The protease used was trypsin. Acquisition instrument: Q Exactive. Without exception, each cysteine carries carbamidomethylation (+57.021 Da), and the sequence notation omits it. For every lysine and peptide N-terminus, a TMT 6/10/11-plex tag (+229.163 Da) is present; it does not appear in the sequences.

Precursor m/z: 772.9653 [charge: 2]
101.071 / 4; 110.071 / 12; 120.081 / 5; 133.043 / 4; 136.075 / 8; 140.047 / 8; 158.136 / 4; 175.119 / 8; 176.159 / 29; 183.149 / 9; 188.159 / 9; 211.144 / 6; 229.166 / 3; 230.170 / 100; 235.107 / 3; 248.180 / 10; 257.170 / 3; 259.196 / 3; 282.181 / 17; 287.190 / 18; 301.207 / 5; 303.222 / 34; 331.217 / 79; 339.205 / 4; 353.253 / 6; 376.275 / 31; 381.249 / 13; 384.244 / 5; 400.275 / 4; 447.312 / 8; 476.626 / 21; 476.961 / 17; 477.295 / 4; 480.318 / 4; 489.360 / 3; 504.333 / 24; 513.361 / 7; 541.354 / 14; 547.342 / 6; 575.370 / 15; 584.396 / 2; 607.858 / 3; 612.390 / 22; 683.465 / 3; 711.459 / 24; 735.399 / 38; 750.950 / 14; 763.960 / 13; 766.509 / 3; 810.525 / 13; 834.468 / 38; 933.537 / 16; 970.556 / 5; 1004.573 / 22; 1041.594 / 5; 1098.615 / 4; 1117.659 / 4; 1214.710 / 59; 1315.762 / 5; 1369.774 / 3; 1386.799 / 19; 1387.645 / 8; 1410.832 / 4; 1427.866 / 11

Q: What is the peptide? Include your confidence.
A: TPIAVVCAGAK
Match confidence: 99%

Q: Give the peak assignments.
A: 376.275 y_1, 447.312 y_2, 504.333 y_3, 575.370 y_4, 735.399 y_5, 834.468 y_6, 933.537 y_7, 1004.573 y_8, 1117.659 y_9, 1214.710 y_10, 607.858 y_10 2+, 331.217 b_1, 541.354 b_3, 612.390 b_4, 711.459 b_5, 810.525 b_6, 970.556 b_7, 1041.594 b_8, 1098.615 b_9, 303.222 a_1, 400.275 a_2, 513.361 a_3, 584.396 a_4, 683.465 a_5, 763.960 prec-H2O 2+, 183.149 internal-PI-CO, 211.144 internal-PI, 282.181 internal-PIA, 381.249 internal-PIAV, 480.318 internal-PIAVV, 133.043 Imm-C(cam), 230.170 tag ion

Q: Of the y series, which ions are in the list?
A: y1, y2, y3, y4, y5, y6, y7, y8, y9 and y10.

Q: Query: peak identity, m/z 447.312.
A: The m/z 447.312 peak is y_2, meaning the last 2 residues (AK), charge 1+.

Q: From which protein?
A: Carbohydrate kinase PfkB domain-containing protein (NEMVEDRAFT_v1g192278, A7SQ37), residues 110 to 120.

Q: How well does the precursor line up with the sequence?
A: The deviation from the calculated m/z of 772.9654 is -0.1 ppm.